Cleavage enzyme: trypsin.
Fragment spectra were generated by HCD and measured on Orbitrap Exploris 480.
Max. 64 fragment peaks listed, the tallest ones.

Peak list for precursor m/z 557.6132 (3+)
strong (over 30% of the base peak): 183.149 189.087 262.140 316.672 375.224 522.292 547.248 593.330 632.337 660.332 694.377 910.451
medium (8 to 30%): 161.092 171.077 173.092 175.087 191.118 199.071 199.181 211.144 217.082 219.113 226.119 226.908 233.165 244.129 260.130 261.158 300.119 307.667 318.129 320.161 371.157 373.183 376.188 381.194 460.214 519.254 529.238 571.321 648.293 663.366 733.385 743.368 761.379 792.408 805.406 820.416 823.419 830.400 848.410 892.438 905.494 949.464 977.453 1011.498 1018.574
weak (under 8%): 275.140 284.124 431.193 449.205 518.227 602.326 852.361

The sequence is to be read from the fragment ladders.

The 3+ precursor at m/z 557.6132 corresponds to a neutral mass of 1669.818 Da.

y ladder, starting at 19.018 for water plus a proton, read from the C-terminus:
y2 262.140: +243.122 = tentatively D + K, or R + S, order unknown
y3 375.224: +113.084 = L/I
y4 522.292: +147.068 = F
y5 593.330: +71.038 = A
y6 694.377: +101.047 = T
y7 823.419: +129.042 = E
y8 910.451: +87.032 = S
y9 1011.498: +101.047 = T
The gap from the last y ion to the whole peptide (MH+) is 659.33, which corresponds to a gap, left open

b ladder from the N-terminus, baseline proton = 1.007:
b2 217.082: +216.075 = tentatively D + T, or E + S, order unknown
b3 373.183: +156.101 = R
b4 460.214: +87.031 = S
b5 547.248: +87.034 = S
b6 660.332: +113.084 = L/I
b7 761.379: +101.047 = T
b8 848.410: +87.031 = S
b9 977.453: +129.043 = E

Putting the steps together: [216.075]RSSLTSETAFL[243.122]. This is not a full sequence. L = Leu or Ile.

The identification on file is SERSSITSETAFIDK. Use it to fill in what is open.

SE accounts for the 216.075 gap (calc. 216.075).
DK accounts for the 243.122 gap (calc. 243.122).
The peptide's calculated mass is 1669.816 Da.

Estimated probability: 99%
Fragment matches:
* 173.092 = internal TA
* 189.087 = a2
* 191.118 = internal AF-CO
* 199.071 = b2-H2O
* 217.082 = b2
* 219.113 = internal AF
* 233.165 = internal FI-CO
* 244.129 = y2-H2O
* 261.158 = internal FI
* 262.140 = y2
* 300.119 = internal TSE-H2O
* 318.129 = internal TSE
* 320.161 = internal TAF
* 373.183 = b3
* 375.224 = y3
* 376.188 = internal FID
* 381.194 = b7++
* 449.205 = internal ETAF
* 460.214 = b4
* 519.254 = a5
* 522.292 = y4
* 529.238 = b5-H2O
* 547.248 = b5
* 593.330 = y5
* 632.337 = a6
* 660.332 = b6
* 694.377 = y6
* 733.385 = a7
* 743.368 = b7-H2O
* 761.379 = b7
* 805.406 = y7-H2O
* 820.416 = a8
* 823.419 = y7
* 830.400 = b8-H2O
* 848.410 = b8
* 892.438 = y8-H2O
* 910.451 = y8
* 949.464 = a9
* 977.453 = b9
* 1011.498 = y9